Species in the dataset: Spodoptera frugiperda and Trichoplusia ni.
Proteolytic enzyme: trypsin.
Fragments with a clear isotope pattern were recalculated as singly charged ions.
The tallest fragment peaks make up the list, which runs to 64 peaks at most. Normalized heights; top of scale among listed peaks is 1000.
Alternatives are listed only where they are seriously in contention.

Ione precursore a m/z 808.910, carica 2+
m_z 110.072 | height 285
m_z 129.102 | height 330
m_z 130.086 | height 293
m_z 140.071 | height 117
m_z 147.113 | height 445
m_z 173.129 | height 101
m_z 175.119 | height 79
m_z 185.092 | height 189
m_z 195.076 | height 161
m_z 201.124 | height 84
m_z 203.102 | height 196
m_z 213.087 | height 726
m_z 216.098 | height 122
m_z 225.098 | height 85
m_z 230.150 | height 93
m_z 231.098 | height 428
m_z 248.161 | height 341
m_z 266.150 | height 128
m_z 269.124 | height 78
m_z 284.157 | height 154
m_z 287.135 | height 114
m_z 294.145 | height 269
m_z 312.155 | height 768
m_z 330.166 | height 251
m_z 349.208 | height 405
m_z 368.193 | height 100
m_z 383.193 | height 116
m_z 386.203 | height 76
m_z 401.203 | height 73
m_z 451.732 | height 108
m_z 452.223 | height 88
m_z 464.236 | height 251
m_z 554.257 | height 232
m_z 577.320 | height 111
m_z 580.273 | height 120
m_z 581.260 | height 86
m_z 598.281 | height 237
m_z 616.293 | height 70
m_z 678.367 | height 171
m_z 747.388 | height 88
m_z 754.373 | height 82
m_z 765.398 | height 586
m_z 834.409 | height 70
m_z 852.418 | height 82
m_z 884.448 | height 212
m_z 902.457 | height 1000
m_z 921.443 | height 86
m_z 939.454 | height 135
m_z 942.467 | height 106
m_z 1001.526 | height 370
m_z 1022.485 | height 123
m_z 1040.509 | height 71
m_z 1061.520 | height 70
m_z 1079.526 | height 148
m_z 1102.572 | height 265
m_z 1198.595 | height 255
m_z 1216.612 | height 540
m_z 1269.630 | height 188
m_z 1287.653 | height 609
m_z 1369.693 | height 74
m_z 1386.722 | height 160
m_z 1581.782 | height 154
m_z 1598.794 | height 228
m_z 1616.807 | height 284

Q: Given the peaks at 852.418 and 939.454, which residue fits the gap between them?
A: Observed 87.036, residue mass 87.032, matched to serine (S).

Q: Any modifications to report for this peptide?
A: No, there is none to report.

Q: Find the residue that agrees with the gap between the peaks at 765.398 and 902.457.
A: The difference is 137.059, which corresponds to histidine (H), residue mass 137.059.

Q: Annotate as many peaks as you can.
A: 147.113 y(1), 248.161 y(2), 349.208 y(3), 464.236 y(4), 577.320 y(5), 678.367 y(6), 765.398 y(7), 902.457 y(8), 451.732 y(8)^2+, 1001.526 y(9), 1102.572 y(10), 1216.612 y(11), 1287.653 y(12), 1386.722 y(13), 231.098 b(2), 330.166 b(3), 401.203 b(4), 616.293 b(6), 852.418 b(8), 939.454 b(9), 1040.509 b(10), 129.102 y(1)-18, 130.086 y(1)-17, 230.150 y(2)-18, 747.388 y(7)-18, 884.448 y(8)-18, 1198.595 y(11)-18, 1369.693 y(13)-17, 213.087 b(2)-18, 312.155 b(3)-18, 383.193 b(4)-18, 598.281 b(6)-18, 834.409 b(8)-18, 921.443 b(9)-18, 1022.485 b(10)-18, 203.102 a(2), 1616.807 p, 173.129 int(TV-28), 201.124 int(TV), 216.098 int(NT), 225.098 int(HS), 269.124 int(ANT-18), 287.135 int(ANT), 386.203 int(TVAN), 452.223 int(NTVH), 110.072 imm. H

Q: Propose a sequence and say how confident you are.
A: ETVANTVHSTIDTTK
Probability: 99%

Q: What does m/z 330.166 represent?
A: The annotation at m/z 330.166 is b(3), which stands for the first 3 residues (ETV), charge 1+.